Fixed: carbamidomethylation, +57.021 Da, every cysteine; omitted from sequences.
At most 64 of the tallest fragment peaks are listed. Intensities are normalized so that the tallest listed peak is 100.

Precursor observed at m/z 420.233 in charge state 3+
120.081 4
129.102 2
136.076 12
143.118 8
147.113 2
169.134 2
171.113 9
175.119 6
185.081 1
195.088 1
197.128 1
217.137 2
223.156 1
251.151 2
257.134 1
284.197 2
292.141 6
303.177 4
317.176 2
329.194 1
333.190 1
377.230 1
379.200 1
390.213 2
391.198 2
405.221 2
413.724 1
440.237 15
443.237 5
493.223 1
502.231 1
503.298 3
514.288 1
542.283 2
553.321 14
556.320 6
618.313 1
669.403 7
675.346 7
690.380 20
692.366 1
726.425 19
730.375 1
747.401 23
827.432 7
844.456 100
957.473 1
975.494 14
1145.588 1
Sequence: IGIMPGHIHQR, 99%
Mods: none
Formula: C55H91N19O13S
Theoretical neutral mass: 1257.6764 Da
Intensity explained: 71%
Bonds covered: 9 of 10
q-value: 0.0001
Residues whose order the peaks leave open: I1-G2
Peak annotations: 143.118 = a2, 171.113 = b2, 175.119 = y1, 195.088 = internal GH, 223.156 = internal HI-CO, 251.151 = internal HI, 284.197 = b3, 292.141 = internal PGH, 303.177 = y2, 440.237 = y3, 542.283 = internal PGHIH, 553.321 = y4, 690.380 = y5, 730.375 = y6-NH3, 747.401 = y6, 827.432 = y7-NH3, 844.456 = y7, 975.494 = y8
Probably mixed in: IGLLNGPR [z=2] - 329.194 = y3, 443.237 = y4, 556.320 = y5, 669.403 = y6, 726.425 = y7

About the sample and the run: Experimental condition: organism: Cuerna striata; material: spermatostyles (pooled from several males); extract: SDS-PAGE gel slice, in-gel tryptic digest; fraction: gel slice 3. Digestion was done with trypsin. Instrument used: Orbitrap Fusion Lumos.